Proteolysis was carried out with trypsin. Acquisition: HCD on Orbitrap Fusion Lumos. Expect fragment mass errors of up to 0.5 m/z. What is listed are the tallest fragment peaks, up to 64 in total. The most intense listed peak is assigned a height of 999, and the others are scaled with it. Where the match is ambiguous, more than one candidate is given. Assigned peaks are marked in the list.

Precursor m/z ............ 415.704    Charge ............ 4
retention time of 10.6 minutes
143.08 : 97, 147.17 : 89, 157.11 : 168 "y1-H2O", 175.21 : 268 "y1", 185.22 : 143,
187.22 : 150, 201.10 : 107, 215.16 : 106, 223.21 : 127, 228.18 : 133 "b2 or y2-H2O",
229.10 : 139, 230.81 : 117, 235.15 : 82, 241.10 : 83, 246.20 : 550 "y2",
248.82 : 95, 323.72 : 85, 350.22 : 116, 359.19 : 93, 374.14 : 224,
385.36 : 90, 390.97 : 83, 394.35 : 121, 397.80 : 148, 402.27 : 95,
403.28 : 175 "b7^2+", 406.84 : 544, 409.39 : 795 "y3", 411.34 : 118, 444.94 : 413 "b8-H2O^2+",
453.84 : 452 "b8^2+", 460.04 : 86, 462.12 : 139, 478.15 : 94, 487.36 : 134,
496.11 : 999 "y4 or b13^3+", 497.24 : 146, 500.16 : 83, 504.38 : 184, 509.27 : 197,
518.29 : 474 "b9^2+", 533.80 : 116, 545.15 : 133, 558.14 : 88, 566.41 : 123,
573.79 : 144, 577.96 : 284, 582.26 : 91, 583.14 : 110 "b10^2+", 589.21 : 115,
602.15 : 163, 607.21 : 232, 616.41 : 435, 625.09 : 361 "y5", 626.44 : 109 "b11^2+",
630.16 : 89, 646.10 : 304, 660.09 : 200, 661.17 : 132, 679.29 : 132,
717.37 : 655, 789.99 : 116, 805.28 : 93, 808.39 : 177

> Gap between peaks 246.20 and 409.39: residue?
Subtraction gives 163.19, which matches the residue mass of tyrosine (Y) (163.06).

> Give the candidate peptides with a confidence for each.
  VKPHDLDTEESYAR - 99%

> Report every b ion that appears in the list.
b7, b8, b9, b10 and b11.

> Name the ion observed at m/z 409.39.
mz=409.39; ion=y3; description=the last 3 residues (YAR), charge 1+

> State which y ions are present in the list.
y1, y2, y3 and y5.